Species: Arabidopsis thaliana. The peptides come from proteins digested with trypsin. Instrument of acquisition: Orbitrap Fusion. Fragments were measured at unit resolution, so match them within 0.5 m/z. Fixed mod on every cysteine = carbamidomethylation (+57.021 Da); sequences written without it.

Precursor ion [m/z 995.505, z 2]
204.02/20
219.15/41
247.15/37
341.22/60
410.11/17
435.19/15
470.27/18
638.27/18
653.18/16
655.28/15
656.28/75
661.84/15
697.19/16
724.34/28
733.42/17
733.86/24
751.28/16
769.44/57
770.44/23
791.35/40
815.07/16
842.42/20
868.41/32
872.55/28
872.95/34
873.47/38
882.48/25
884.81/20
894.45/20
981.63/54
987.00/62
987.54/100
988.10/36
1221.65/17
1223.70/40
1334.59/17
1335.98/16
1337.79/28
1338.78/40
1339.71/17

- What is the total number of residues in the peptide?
  Residues: 17.

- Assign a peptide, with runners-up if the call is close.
  FVYDKNNQLVLGEEHGK, probability 0.99

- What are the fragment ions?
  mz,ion
204.02,y2
219.15,a2
247.15,b2
341.22,y3
410.11,b3
470.27,y4
638.27,y6-H2O
656.28,y6
733.42,y13^2+
769.44,y7
770.44,y7 iso1
791.35,y14^2+
868.41,y8
872.55,y15^2+
981.63,y9
987.00,precursor-H2O^2+
1221.65,b10
1223.70,y11
1334.59,b11
1337.79,y12

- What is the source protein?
  Jacalin-related lectin 20 (JAL20, O80998), residues 342 to 358 (shared; other genes: 3).